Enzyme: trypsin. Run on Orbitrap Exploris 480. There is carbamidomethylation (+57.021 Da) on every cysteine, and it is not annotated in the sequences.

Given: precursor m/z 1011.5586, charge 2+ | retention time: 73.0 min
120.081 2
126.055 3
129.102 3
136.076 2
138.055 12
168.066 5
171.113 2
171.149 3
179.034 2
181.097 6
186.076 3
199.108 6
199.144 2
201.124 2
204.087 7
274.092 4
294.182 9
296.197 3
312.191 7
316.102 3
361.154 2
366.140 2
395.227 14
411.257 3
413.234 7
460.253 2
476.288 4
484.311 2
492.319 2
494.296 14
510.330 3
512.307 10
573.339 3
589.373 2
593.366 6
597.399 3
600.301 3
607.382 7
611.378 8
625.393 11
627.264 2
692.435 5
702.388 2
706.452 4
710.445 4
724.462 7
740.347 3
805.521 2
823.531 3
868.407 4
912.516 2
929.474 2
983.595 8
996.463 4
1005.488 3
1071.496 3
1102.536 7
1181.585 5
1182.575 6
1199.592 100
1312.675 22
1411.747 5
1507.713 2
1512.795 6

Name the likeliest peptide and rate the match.
1. VVPTLTVLPPSSEELQQGK: 99%

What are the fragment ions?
[(129.102, "y_1-H2O"), (171.113, "int PT-CO"), (171.149, "a_2"), (181.097, "int PT-H2O"), (199.108, "int PT"), (199.144, "b_2"), (201.124, "int TV"), (294.182, "int PTL-H2O"), (296.197, "b_3"), (312.191, "int PTL"), (395.227, "int LPPS"), (460.253, "y_4"), (492.319, "b_5-H2O"), (510.330, "b_5"), (512.307, "int PTLTV"), (573.339, "y_5"), (593.366, "b_6-H2O"), (600.301, "y_11^2+"), (611.378, "b_6"), (625.393, "int PTLTVL"), (627.264, "int PPSSEE"), (692.435, "b_7-H2O"), (710.445, "b_7"), (805.521, "b_8-H2O"), (823.531, "b_8"), (1005.488, "y_9"), (1102.536, "y_10"), (1181.585, "y_11-H2O"), (1182.575, "y_11-NH3"), (1199.592, "y_11"), (1312.675, "y_12"), (1411.747, "y_13"), (1512.795, "y_14")]

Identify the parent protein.
Ig-like domain-containing protein (A0A8C4I410), residues 518 to 536; number of other genes with the same peptide: 2.

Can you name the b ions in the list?
b2, b3, b5, b6, b7 and b8.

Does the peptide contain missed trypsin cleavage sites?
Count: 0.